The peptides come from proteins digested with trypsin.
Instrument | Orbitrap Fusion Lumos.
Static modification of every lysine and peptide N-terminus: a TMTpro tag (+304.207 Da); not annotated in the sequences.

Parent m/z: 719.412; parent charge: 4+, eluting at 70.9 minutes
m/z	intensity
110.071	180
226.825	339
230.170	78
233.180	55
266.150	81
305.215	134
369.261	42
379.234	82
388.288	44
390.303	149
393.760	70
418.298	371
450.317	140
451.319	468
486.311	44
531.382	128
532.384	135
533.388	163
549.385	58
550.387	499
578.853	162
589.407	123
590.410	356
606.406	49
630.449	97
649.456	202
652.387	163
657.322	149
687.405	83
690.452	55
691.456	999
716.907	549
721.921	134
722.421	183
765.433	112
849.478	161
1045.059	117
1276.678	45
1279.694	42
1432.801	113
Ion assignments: y1 +K (451.319), y2 +V (550.387), y3 +V (649.456), y4^2 +H (393.760), y10^2 (721.921), b1^2 +K (369.261), b3^2 +AY (486.311), b5^2 +GQ (578.853), b6^2 +F (652.387), b7 +E (1432.801), b7^2 (716.907), b8^2 +P (765.433), b10^2 +PA (849.478), b13^2 +LYD (1045.059), int(PPA) (266.150), int(PPAL) (379.234), int(PPALYD) (657.322), imm. H (110.071), cleaved tag (305.215), y10^2 isotope (722.421)
Proposed peptide: KAYGQFEPPALYDHVVK (99%)
Formula: C117[13C]21H211N25[15N]6O34 | Monoisotopic mass: 2873.6261 Da | Cleavages seen: 11 of 16 | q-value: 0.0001 | Order not shown by the fragments: A2-Y3, G4-Q5, P9-A10, L11-D13